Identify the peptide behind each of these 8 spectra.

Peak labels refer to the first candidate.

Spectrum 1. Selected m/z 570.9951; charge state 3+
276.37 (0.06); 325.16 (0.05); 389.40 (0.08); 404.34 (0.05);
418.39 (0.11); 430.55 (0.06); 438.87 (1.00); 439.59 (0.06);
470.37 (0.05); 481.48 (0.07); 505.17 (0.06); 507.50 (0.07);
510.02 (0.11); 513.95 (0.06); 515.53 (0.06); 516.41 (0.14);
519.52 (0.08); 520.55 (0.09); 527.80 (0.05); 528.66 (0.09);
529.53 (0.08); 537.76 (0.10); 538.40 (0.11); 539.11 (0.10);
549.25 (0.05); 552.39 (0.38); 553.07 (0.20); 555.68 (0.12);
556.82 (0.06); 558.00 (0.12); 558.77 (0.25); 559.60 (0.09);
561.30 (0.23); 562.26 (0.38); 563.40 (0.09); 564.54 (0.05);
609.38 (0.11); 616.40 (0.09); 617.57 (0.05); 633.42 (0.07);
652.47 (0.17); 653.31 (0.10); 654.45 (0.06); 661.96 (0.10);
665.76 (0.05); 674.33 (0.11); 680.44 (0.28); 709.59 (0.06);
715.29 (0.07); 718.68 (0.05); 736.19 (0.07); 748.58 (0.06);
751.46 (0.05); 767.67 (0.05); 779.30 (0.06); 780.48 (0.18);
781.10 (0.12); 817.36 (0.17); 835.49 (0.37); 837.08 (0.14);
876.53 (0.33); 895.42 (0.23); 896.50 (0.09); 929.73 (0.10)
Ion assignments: y2 at 276.37 | y3 at 389.40 | y4 at 552.39 | y5 at 680.44 | y7 at 876.53 | y7^2 at 438.87 | b7 at 835.49 | b7^2 at 418.39 | b9^2 at 516.41 | b11^2 at 661.96
Potential peptides:
#1 LVHIWSVPVQYLTR	99%
Chemical formula: C82H127N21O19 | Precursor mass error: +1.0 ppm

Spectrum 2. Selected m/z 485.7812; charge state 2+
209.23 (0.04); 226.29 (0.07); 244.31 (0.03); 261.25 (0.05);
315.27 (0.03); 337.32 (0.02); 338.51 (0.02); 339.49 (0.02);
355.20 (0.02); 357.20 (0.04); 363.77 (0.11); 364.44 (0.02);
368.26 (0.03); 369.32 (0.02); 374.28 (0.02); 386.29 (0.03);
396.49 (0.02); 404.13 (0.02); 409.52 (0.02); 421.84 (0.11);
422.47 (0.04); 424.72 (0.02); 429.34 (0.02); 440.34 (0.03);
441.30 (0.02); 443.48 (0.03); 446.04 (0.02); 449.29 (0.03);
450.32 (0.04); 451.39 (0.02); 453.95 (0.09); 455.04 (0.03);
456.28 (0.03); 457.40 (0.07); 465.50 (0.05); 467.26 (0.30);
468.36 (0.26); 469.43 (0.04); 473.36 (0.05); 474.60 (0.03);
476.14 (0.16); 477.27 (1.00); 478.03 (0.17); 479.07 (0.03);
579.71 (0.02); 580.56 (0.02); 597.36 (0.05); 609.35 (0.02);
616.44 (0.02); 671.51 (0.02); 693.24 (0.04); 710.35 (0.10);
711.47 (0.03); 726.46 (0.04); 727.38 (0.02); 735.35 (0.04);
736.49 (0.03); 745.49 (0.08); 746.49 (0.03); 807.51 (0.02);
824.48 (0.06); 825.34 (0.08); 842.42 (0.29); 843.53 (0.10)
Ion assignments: y2 at 261.25 | y3 at 374.28 | y5 at 616.44 | y6 at 745.49 | y7 at 842.42 | y7^2 at 421.84 | b2 at 226.29 | b5 at 597.36 | b6 at 710.35 | y3-17 at 357.20 | b2-17 at 209.23 | b3-18 at 337.32 | b4-17 at 467.26 | b7-17 at 807.51 | precursor-18^2 at 477.27 | b6 M+1 at 711.47 | y6 M+1 at 746.49 | y7 M+1 at 843.53
Potential peptides:
#1 KPEEIINK	98%
Chemical formula: C43H75N11O14 | Precursor mass error: -1.7 ppm

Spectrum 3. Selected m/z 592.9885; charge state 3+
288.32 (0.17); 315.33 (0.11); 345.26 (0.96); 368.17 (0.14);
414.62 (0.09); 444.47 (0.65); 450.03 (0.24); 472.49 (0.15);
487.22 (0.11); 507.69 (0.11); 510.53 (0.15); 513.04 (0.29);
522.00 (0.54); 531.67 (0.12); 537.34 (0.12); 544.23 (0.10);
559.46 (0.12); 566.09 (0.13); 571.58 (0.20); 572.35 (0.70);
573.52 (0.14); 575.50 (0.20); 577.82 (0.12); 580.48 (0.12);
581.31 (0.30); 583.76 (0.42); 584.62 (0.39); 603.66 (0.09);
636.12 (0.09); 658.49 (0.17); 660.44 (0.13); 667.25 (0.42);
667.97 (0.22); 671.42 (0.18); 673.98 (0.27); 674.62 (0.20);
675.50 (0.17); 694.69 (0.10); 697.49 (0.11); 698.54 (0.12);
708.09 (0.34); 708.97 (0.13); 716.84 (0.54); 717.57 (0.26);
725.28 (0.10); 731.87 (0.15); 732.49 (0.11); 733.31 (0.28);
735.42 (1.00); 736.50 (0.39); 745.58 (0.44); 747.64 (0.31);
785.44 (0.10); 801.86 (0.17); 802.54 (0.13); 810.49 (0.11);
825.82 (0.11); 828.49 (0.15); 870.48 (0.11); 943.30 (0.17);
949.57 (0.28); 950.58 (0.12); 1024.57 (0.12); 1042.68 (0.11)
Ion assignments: y2 at 288.32 | y4 at 444.47 | y5 at 572.35 | y6 at 735.42 | y8 at 949.57 | b7 at 828.49 | b8^2 at 472.49 | b9 at 1042.68 | b9^2 at 522.00 | b11^2 at 667.25 | b13^2 at 745.58 | b7-18 at 810.49 | b9-18 at 1024.57 | b11-18^2 at 658.49 | y3 or b3 at 345.26 | b12-18^2 or y12-18^2 at 708.09 | y12^2 or b12^2 at 716.84 | y5 M+1 at 573.52 | y6 M+1 at 736.50 | y8 M+1 at 950.58
Potential peptides:
#1 EKSQELLDVYQVGLR	99%
Chemical formula: C78H129N21O26 | Precursor mass error: +1.1 ppm

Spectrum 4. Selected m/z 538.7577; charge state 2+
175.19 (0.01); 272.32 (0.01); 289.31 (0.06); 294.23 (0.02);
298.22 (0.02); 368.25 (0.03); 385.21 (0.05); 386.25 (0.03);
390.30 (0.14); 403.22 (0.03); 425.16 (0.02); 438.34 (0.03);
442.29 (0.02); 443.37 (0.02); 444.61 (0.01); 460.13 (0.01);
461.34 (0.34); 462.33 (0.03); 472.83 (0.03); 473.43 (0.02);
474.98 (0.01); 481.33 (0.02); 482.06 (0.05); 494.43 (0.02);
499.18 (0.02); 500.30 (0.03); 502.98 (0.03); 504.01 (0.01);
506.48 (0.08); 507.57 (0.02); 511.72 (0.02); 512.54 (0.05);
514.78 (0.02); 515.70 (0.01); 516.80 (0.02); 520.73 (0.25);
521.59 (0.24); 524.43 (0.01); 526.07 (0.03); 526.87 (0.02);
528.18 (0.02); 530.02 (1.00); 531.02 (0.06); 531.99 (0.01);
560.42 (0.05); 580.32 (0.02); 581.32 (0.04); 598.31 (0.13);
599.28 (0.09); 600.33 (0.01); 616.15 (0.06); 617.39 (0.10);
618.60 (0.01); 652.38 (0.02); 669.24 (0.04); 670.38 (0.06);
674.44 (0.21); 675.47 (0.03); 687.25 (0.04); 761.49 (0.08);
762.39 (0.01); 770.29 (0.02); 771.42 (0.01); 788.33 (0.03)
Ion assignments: y1 at 175.19 | y2 at 289.31 | y3 at 390.30 | y4 at 461.34 | y5 at 560.42 | y6 at 617.39 | y7 at 674.44 | y8 at 761.49 | y9^2 at 438.34 | b5 at 403.22 | b4-18 at 298.22 | b5-18 at 385.21 | b6-18 at 442.29 | b7-18 at 499.18 | b7-17 at 500.30 | b8-18 at 598.31 | b9-17 at 670.38 | precursor-18^2 at 530.02 | y4 M+1 at 462.33 | y7 M+1 at 675.47 | y8 M+1 at 762.39
Potential peptides:
#1 GGSNSGGVATNR	99%
Chemical formula: C40H69N17O18 | Precursor mass error: +0.2 ppm

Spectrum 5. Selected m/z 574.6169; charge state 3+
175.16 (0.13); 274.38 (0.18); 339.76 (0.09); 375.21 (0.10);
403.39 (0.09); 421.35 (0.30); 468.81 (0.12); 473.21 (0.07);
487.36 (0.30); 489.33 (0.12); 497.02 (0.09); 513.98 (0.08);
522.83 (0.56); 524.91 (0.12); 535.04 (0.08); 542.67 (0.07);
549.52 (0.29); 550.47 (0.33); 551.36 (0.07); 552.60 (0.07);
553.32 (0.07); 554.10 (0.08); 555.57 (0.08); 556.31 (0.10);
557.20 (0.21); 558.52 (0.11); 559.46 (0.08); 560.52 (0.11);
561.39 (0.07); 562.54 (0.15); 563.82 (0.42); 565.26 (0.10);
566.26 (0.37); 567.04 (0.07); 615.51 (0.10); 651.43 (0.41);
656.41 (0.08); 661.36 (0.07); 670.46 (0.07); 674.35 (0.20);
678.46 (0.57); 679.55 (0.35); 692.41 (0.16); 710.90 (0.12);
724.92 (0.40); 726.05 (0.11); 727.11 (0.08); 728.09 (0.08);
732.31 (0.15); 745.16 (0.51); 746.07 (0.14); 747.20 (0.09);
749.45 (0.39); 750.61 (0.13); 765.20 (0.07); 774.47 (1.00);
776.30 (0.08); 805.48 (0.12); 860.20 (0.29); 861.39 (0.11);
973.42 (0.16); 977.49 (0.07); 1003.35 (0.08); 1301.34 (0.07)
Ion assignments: y1 at 175.16 | y2 at 274.38 | y3 at 421.35 | y4 at 550.47 | y5 at 678.46 | y5^2 at 339.76 | y6 at 749.45 | y6^2 at 375.21 | y8 at 977.49 | y8^2 at 489.33 | y9^2 at 524.91 | b6 at 674.35 | b7 at 745.16 | b9 at 973.42 | b9^2 at 487.36 | b10^2 at 522.83 | b12^2 at 651.43 | b13^2 at 724.92 | b14^2 at 774.47 | y3-18 at 403.39 | y5-17 at 661.36 | b6-18 at 656.41 | b10-18^2 at 513.98 | y4 M+1 at 551.36 | b7 M+1 at 746.07 | y6 M+1 at 750.61
Potential peptides:
#1 TSDEQLADIAQEFVR	99%
Chemical formula: C73H116N20O28 | Precursor mass error: +1.2 ppm

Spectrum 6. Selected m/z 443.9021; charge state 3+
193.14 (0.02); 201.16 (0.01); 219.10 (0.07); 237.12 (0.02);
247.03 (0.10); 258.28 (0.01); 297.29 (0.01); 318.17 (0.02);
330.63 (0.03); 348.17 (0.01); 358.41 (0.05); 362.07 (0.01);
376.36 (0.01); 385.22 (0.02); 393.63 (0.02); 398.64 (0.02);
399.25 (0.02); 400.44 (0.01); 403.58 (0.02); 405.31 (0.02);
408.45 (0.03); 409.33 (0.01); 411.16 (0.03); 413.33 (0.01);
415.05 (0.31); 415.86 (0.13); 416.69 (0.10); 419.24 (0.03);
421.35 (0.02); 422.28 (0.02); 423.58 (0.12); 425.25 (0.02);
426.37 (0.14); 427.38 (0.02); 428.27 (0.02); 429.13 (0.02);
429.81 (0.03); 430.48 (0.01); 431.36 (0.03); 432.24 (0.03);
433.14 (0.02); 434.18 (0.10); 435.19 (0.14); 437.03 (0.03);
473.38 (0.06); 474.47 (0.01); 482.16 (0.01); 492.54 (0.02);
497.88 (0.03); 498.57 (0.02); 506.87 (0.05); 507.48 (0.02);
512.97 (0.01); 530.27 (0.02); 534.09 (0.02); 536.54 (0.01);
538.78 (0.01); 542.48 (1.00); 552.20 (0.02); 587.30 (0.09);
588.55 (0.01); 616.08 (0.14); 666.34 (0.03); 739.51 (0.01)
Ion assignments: y4 at 473.38 | y5 at 587.30 | y7^2 at 393.63 | y9^2 at 506.87 | y10^2 at 542.48 | y11^2 at 616.08 | b2 at 247.03 | b3 at 318.17 | a2 at 219.10 | y4 M+1 at 474.47
Potential peptides:
#1 VFAEPAKNPNSR	99%
Chemical formula: C58H92N18O18 | Precursor mass error: +0.6 ppm

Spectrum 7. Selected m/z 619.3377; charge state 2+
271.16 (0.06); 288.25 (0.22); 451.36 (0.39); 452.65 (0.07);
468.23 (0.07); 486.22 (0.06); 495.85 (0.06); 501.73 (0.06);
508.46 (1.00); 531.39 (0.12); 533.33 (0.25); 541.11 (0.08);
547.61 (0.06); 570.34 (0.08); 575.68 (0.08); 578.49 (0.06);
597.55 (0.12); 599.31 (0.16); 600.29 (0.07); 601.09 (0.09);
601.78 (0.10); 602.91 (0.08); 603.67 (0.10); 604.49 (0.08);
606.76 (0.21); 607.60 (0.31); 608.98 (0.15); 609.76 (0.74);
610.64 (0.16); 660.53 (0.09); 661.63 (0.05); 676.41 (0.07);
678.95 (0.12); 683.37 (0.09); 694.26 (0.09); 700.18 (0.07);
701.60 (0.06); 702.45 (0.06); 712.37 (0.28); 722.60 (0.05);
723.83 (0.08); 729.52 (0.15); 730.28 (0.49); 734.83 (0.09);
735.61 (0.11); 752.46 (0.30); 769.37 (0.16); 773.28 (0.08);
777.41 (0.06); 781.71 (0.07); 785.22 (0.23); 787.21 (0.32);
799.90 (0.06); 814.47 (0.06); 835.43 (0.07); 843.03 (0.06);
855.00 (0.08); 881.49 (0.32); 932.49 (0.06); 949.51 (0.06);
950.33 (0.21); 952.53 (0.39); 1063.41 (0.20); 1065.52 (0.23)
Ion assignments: y2 at 288.25 | y3 at 451.36 | y4 at 508.46 | y6 at 752.46 | y7 at 881.49 | y8 at 952.53 | y9 at 1065.52 | y9^2 at 533.33 | b5 at 486.22 | b7 at 730.28 | b8 at 787.21 | b9 at 950.33 | b10 at 1063.41 | y2-17 at 271.16 | b5-18 at 468.23 | b6-18 at 599.31 | b7-18 at 712.37 | b8-18 at 769.37 | b9-18 at 932.49 | a7 at 702.45 | b6-18 M+1 at 600.29
Potential peptides:
#1 TAIAEMLGYLR	99%
Chemical formula: C55H92N14O16S | Precursor mass error: +5.8 ppm

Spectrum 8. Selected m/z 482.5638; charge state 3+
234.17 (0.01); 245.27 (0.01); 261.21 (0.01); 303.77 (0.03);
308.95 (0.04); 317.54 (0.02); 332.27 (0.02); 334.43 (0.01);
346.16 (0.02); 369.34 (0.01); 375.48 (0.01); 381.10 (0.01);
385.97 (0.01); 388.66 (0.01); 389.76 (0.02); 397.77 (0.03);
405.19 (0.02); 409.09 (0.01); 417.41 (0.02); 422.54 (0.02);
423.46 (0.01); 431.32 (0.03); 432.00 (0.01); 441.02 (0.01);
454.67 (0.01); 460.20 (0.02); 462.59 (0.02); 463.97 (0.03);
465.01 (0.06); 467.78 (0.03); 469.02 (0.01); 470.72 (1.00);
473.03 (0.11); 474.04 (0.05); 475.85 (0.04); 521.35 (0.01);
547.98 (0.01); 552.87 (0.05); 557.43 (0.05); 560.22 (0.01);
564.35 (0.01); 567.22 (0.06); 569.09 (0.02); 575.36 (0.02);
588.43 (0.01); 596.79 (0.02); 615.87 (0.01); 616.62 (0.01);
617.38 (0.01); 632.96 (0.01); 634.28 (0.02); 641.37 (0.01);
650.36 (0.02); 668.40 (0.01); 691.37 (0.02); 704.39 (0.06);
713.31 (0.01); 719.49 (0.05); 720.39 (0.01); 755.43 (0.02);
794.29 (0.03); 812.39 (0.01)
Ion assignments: y5 at 567.22 | b5 at 634.28 | b7^2 at 389.76
Potential peptides:
#1 YKDNLGSTGTMMK	99%
Chemical formula: C60H100N16O21S2 | Precursor mass error: +0.4 ppm

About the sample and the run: Species in the dataset: Bathymodiolus thermophilus and Bathymodiolus azoricus. Proteolysis was carried out with trypsin. Expect fragment mass errors of up to 0.5 m/z.